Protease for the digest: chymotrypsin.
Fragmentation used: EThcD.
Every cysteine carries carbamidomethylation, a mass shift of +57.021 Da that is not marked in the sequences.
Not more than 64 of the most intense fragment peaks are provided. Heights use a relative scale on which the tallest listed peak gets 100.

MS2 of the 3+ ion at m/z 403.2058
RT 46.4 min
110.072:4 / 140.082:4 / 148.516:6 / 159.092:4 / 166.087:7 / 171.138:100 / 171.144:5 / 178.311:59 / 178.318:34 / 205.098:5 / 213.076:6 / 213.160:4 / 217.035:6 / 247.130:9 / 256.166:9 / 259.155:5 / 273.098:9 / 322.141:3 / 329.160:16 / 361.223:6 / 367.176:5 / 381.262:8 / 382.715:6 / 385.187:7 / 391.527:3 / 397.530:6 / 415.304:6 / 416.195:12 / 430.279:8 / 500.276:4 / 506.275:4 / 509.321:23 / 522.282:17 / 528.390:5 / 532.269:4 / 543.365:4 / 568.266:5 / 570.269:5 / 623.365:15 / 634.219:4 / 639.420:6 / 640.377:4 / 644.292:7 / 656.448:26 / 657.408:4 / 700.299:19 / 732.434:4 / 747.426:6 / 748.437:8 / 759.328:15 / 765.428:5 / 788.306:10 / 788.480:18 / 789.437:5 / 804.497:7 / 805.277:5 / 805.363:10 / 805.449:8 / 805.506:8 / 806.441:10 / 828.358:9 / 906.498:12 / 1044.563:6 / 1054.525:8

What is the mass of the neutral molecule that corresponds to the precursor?
The value is 1206.596 Da, the product of (m/z − 1.00728) and 3.

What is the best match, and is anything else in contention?
HLIQNWPHY (confidence 99%)

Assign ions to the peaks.
110.072 (Imm-H) | 159.092 (Imm-W) | 381.262 (c3) | 397.530 (precursor-NH3+++) | 416.195 (y3) | 509.321 (c4) | 522.282 (c8++) | 623.365 (c5) | 700.299 (z5) | 828.358 (z6) | 906.498 (c7) | 1054.525 (z8)